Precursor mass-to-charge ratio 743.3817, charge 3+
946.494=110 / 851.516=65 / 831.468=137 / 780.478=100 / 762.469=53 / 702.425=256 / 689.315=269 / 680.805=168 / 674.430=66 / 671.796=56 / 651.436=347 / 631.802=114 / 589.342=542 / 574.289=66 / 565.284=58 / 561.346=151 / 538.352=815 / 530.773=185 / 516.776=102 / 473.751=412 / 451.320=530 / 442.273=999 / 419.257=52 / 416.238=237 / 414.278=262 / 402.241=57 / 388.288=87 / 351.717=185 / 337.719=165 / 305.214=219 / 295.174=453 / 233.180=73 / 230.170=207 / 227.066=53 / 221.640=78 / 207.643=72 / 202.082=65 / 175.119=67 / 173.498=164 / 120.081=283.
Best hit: (tmtpro)-HFLEDNSDDAELSK(tmtpro)
Estimated confidence: very high, 99%
PTMs: a TMTpro tag on the N-terminus and a TMTpro tag on K14 | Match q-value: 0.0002 | From protein: Septin-4 (Septin4, A0A096MJN4) | Position in protein: 4-17 | Protein's organism: Rattus norvegicus | Measured neutral mass: 2227.123 Da
Peak identities:
120.08: immonium F
202.08: NS internal
221.64: b1^2
295.17: b2^2
305.21: intact tag
351.72: b3^2
414.28: a1
416.24: b4^2
442.27: b1
451.32: y1
473.75: b5^2
530.77: b6^2
538.35: y2
561.35: a2
565.28: b7-H2O^2
574.29: b7^2
589.34: b2
631.80: b8^2
651.44: y3
674.43: a3
680.81: b9-NH3^2
689.32: b9^2
702.43: b3
762.47: y4-H2O
780.48: y4
831.47: b4
851.52: y5
946.49: b5

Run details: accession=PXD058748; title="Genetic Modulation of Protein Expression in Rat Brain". The sample was taken from Rattus norvegicus. Digestion of the proteins employed trypsin. Acquisition details: instrument Orbitrap Fusion, fragmentation HCD.